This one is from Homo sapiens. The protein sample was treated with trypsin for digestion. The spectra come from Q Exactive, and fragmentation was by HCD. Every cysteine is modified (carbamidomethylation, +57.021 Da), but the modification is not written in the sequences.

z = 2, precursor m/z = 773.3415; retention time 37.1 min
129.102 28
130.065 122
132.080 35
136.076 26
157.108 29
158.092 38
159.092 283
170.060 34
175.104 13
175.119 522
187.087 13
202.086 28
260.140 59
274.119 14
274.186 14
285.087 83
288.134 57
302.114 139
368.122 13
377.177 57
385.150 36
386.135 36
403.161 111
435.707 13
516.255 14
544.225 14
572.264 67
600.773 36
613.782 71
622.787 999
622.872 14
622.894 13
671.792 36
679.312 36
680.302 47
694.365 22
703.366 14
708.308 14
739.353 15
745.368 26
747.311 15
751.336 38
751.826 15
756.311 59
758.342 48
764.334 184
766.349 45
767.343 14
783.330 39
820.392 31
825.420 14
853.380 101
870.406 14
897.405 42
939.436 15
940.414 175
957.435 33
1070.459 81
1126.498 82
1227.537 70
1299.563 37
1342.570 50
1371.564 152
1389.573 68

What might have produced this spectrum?
WN(deam)TWSSSYRSDR 99%

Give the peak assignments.
175.119 [y1] | 377.177 [y3] | 870.406 [y7] | 435.707 [y7²⁺] | 957.435 [y8] | 572.264 [y9²⁺] | 622.787 [y10²⁺] | 680.302 [y11²⁺] | 302.114 [b2] | 403.161 [b3] | 1371.564 [b11] | 157.108 [y1-H2O] | 158.092 [y1-NH3] | 516.255 [y4-NH3] | 679.312 [y5-NH3] | 766.349 [y6-NH3] | 853.380 [y7-NH3] | 939.436 [y8-H2O] | 940.414 [y8-NH3] | 1126.498 [y9-NH3] | 1227.537 [y10-NH3] | 613.782 [y10-H2O²⁺] | 1342.570 [y11-NH3] | 671.792 [y11-NH3²⁺] | 285.087 [b2-NH3] | 385.150 [b3-H2O] | 386.135 [b3-NH3] | 274.119 [a2] | 764.334 [p-H2O²⁺] | 260.140 [int TW-CO] | 288.134 [int TW] | 136.076 [imm. Y] | 159.092 [imm. W]

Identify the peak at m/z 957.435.
m/z 957.435 is due to y8, that is, the last 8 residues (SSSYRSDR), charge 1+.

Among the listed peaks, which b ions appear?
b2, b3 and b11.

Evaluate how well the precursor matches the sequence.
The theoretical m/z is 773.3395, which gives an error of +2.6 ppm.